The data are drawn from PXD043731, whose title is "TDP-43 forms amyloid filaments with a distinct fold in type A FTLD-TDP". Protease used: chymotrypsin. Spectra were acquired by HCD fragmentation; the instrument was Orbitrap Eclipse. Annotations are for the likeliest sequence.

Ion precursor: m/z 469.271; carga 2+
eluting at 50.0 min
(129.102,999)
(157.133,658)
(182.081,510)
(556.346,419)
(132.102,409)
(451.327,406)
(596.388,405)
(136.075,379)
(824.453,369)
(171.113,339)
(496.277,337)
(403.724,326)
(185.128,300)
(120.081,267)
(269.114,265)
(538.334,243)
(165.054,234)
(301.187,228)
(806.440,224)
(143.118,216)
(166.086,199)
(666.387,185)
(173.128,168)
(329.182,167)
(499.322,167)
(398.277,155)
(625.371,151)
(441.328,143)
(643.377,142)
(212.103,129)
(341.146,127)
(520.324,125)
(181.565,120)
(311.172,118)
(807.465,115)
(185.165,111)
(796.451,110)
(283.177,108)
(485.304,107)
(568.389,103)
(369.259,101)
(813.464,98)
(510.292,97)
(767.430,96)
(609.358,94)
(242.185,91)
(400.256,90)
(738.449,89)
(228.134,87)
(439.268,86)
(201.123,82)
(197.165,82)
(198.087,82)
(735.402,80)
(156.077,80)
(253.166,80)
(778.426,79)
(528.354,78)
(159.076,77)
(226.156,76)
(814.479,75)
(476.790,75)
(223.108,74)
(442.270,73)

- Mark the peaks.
  182.081 y1, 269.114 y2, 496.277 y4, 609.358 y5, 666.387 y6, 767.430 y7, 824.453 y8, 171.113 b2, 329.182 b4, 442.270 b5, 806.440 y8-H2O, 403.724 y8-H2O^2+, 311.172 b4-H2O, 738.449 b8-H2O, 143.118 a2, 301.187 a4, 398.277 GIKV internal, 400.256 TGIK internal, 136.075 imm. Y

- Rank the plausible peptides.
  IGTGIKVSY, 99%